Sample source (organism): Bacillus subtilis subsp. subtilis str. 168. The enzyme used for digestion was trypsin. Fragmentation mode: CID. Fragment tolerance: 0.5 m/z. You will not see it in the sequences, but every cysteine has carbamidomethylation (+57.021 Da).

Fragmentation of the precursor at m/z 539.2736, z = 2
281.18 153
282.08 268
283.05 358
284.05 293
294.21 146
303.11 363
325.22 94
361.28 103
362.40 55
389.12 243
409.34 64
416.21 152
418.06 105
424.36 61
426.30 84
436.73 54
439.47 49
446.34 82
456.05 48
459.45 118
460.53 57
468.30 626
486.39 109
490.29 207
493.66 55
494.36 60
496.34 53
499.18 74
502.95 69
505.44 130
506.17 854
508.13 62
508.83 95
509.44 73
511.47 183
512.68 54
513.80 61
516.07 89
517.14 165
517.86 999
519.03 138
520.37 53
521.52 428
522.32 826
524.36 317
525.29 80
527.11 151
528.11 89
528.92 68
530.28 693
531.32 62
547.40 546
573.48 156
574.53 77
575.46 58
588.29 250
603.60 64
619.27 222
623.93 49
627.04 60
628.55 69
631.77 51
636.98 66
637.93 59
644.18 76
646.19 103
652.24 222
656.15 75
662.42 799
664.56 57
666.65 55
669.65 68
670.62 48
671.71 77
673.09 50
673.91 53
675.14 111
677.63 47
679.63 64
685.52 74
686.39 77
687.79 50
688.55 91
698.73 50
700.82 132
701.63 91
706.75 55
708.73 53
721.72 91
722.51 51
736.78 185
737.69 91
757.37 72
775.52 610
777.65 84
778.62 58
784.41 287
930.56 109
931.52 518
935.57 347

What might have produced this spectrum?
  (+43.01)-VCLDGPVFK	90%

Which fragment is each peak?
294.21 → y2
303.11 → b2
416.21 → b3
468.30 → y8++
490.29 → y4
530.28 → prec-H2O++
547.40 → y5
588.29 → b5
662.42 → y6
775.52 → y7
784.41 → b7
931.52 → b8
935.57 → y8

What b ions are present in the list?
b2, b3, b5, b7 and b8.

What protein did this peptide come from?
Dihydroorotate dehydrogenase B (NAD(+)), electron transfer subunit (pyrK, P25983), residues 242 to 250.

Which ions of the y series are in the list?
y2, y4, y5, y6, y7 and y8.